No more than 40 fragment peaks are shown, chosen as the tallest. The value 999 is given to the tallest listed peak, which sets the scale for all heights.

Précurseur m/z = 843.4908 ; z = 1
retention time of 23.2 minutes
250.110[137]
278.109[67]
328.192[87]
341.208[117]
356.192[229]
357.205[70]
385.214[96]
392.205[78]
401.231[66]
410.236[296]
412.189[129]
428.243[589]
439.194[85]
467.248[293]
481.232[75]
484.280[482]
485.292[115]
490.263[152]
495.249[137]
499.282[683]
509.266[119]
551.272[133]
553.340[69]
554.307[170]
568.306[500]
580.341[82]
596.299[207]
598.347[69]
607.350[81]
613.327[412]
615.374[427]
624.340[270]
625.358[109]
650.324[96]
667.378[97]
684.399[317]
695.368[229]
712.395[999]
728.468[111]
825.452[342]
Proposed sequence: DIKAANVL, probability 99%
Calculated mass: 842.4862 Da; Precursor error: -3.1 ppm; Intensity explained: 58%; Backbone bonds with an ion: 7 of 7
Matched peaks: 356.192 AANV internal; 357.205 b3; 385.214 KAAN internal; 410.236 b4-18; 428.243 b4; 499.282 b5; 596.299 b6-17; 598.347 y6-17; 613.327 b6; 615.374 y6; 684.399 a7; 695.368 b7-17; 712.395 b7; 728.468 y7; 825.452 parent-18

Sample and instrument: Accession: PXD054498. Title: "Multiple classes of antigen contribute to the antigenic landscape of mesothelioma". The analysed material came from Homo sapiens. Recorded for this sample: material: pleural effusion cells; clinical group: epithelioid malignant pleural mesothelioma; extract: HLA class I peptides (W6/32 immunoprecipitation). The workflow contained no protease digestion step. The mass spectrometer was Bruker Daltonics timsTOF series.